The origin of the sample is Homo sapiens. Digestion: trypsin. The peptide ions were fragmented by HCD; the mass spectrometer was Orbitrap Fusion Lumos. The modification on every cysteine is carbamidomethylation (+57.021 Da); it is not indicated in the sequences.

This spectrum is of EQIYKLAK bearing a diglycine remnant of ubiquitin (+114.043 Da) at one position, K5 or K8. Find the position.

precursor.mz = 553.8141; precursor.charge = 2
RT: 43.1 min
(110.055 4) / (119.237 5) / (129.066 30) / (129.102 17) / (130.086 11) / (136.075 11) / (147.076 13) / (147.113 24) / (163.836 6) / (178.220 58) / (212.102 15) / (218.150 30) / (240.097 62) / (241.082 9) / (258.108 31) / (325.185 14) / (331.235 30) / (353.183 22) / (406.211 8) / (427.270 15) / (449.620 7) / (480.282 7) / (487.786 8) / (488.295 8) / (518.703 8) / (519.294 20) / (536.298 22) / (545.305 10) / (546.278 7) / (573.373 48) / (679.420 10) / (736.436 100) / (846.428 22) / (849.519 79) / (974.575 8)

So it is K5: EQIYK(gg)LAK. Localization to K5 is in line with y1 at 147.113, y2 at 218.150 and y3 at 331.235; localization to K8 is not.

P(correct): 0.99
Peak identities:
| m/z | ion |
|---|---|
| 147.113 | y1 |
| 218.150 | y2 |
| 331.235 | y3 |
| 573.373 | y4 |
| 736.436 | y5 |
| 849.519 | y6 |
| 258.108 | b2 |
| 129.102 | y1-H2O |
| 130.086 | y1-NH3 |
| 240.097 | b2-H2O |
| 241.082 | b2-NH3 |
| 353.183 | b3-H2O |
| 545.305 | p-NH3++ |
| 406.211 | int YK(gg) |
| 519.294 | int IYK(gg) |
| 136.075 | imm. Y |